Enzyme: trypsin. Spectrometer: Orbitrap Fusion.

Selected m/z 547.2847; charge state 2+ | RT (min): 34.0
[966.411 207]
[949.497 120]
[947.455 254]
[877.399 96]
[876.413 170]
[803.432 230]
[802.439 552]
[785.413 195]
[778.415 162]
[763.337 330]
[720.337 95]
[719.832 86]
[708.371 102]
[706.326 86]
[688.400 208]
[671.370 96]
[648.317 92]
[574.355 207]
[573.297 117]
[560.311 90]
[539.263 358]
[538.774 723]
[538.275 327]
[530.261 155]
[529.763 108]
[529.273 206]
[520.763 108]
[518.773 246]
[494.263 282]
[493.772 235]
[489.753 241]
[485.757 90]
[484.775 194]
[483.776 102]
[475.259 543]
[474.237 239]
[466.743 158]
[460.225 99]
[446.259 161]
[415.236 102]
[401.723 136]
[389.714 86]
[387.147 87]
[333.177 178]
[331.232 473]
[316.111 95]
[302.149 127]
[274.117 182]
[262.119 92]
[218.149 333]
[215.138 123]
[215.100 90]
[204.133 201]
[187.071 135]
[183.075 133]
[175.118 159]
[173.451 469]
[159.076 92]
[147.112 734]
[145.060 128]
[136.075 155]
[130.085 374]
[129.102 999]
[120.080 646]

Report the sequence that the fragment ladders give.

The precursor ion at m/z 547.2847 carries charge 2+, so its neutral mass is 1092.555 Da.

y-ion series, C-terminus onward, starting at 19.018 (water plus a proton):
y1 147.112: +128.094 = K
y2 218.149: +71.037 = A
y3 331.232: +113.083 = L/I
y4 446.259: +115.027 = D
y5 574.355: +128.096 = K
y6 688.400: +114.045 = N
y7 802.439: +114.039 = N
y8 949.497: +147.058 = F
Spacing between the final y ion and MH+: 144.07 = a gap consistent with G + S

The b-ion series, read from the N-terminus, with a start of 1.007 (one proton):
b2 145.060: +144.053 = a gap consistent with G + S
b 648.317: +503.257 = a stretch that the mass alone does not identify
b 763.337: +115.020 = D
b 876.413: +113.076 = L/I
b 947.455: +71.042 = A
How far from the last b ion to MH+ minus water? 128.10 = K

The steps fix [gap 144.053]FNNKDLAK, where a mass stands for residues that they leave open. Mass does not tell L from I, so L stands for either.

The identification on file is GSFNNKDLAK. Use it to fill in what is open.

Gap 144.053 -> GS (144.053)
Calculated mass 1092.556 Da; observed 1092.555 Da.

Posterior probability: 99%
Explained peaks:
y1 147.11
y2 218.15
y3 331.23
y4 446.26
y5 574.36
y6 688.40
y7 802.44
y7^2+ 401.72
y8 949.50
y8^2+ 475.26
y9^2+ 518.77
b2 145.06
b6 648.32
b7 763.34
b8 876.41
b9 947.46
b9^2+ 474.24
y1-18 129.10
y1-17 130.09
y6-17 671.37
y7-17 785.41
y8-17^2+ 466.74
b3-18 274.12
prec-18^2+ 538.28
prec-17^2+ 538.77
internal-FN 262.12
immonium F 120.08